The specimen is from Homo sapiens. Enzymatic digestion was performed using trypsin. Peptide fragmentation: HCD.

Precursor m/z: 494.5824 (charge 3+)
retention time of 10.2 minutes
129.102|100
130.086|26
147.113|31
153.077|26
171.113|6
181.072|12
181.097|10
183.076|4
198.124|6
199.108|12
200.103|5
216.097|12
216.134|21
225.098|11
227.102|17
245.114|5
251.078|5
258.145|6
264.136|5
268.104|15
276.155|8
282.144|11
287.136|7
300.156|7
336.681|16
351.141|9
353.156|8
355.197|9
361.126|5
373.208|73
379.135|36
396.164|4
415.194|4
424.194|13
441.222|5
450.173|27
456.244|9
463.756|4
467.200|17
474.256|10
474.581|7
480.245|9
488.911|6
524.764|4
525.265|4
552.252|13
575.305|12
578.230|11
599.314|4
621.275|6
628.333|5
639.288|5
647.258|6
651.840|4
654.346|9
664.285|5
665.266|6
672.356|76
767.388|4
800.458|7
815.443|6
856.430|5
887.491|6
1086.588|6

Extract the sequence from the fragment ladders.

Neutral mass 1480.725 Da (precursor m/z 494.5824, 3+).

Here is the y series, read from the C-terminus and starting from water plus a proton (19.018):
y1 147.113: +128.095 = K
y2 276.155: +129.042 = E
y3 373.208: +97.053 = P
y4 474.256: +101.048 = T
y5 575.305: +101.049 = T
y6 672.356: +97.051 = P
y7 800.458: +128.102 = K
y8 887.491: +87.033 = S
y10 1086.588: +199.097 = a gap, perhaps A + Q
From the final y ion to the whole peptide (MH+): 395.14 = unidentified residues

With a proton (1.007) as the starting point, the b ladder from the N-terminus reads:
b1 181.072: +180.065 = H with the terminal +43.01
b2 268.104: +87.032 = S
b3 396.164: +128.060 = Q
b4 467.200: +71.036 = A

Joining the ladders at b 467.200 and y 887.491: 128.05 = Q

The matching sequence is (carb)-HSQAQSKPTTPEK, which has a calculated mass of 1480.727 Da.

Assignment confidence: high
Peak assignments:
y1-H2O+ 129.102
y6+ 672.356
y3+ 373.208
b3-NH3+ 379.135
y1+ 147.113
b4-NH3+ 450.173
y1-NH3+ 130.086
a1+ 153.077
int SK 216.134
b4+ 467.200
int PE 227.102
y6++ 336.681
b2+ 268.104
int SQ 216.097
int PT 199.108
b1+ 181.072
y5+ 575.305
b5-NH3+ 578.230
int PTT-H2O 282.144
b4-H2O++ 225.098
int PT-H2O 181.097
y4+ 474.256
y4-H2O+ 456.244
y3-H2O+ 355.197
y6-H2O+ 654.346
y2+ 276.155
int PTT 300.156
int SQA 287.136
y7+ 800.458
y8+ 887.491
prec-NH3+++ 488.911
y10+ 1086.588
y2-H2O+ 258.145
int PT-CO 171.113
int SK-H2O 198.124
b6-NH3+ 665.266
int QA 200.103
b6-H2O+ 664.285
int SQAQ 415.194
y11-NH3++ 599.314
b3+ 396.164